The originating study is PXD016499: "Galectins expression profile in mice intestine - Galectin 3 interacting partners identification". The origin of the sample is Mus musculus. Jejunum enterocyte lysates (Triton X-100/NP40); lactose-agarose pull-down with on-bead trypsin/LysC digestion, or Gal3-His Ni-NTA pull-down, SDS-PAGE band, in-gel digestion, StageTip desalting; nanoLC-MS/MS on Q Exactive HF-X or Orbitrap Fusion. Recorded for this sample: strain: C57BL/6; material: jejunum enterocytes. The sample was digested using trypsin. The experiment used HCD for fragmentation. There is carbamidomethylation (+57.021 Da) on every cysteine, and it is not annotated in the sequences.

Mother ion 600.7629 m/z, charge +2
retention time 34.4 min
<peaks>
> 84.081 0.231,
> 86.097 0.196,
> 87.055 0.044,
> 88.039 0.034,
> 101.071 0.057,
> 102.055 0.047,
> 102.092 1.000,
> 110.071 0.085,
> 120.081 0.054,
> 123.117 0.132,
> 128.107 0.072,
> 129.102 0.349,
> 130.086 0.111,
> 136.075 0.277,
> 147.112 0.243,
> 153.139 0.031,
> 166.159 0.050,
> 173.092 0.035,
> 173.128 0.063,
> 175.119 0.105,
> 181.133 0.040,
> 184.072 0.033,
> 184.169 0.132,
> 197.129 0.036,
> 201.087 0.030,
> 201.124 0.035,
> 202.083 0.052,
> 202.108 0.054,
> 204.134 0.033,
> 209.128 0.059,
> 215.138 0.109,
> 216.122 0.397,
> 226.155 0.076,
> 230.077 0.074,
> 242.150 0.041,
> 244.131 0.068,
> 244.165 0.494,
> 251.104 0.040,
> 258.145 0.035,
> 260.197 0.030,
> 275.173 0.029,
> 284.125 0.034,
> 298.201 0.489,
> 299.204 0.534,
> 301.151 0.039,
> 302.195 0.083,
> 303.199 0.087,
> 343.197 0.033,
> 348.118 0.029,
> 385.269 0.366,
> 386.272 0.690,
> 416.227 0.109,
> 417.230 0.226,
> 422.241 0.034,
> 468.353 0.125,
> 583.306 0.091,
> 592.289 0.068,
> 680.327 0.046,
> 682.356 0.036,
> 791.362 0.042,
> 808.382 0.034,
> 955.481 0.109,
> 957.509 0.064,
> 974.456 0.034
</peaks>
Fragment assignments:
  147.112 y1 +K
  275.173 y2 +Q
  422.241 y3 +F
  680.327 y5 +EE
  808.382 y6 +Q
  230.077 b2 +ND
  129.102 y1-18
  130.086 y1-17
  258.145 y2-17
  791.362 y6-17
  87.055 a1
  202.083 a2
  84.081 imm K-17
  88.039 imm D
  101.071 imm Q
  102.055 imm E
  120.081 imm F
  136.075 imm Y
Call: NDYQEEFQK
Confidence: very likely
PTMs: none
Monoisotopic mass: 1199.5095 Da
Matched intensity: 21%
Cleavages seen: 6 of 8
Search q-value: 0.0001
Taxon: Mus musculus
Observed mass: 1199.511 Da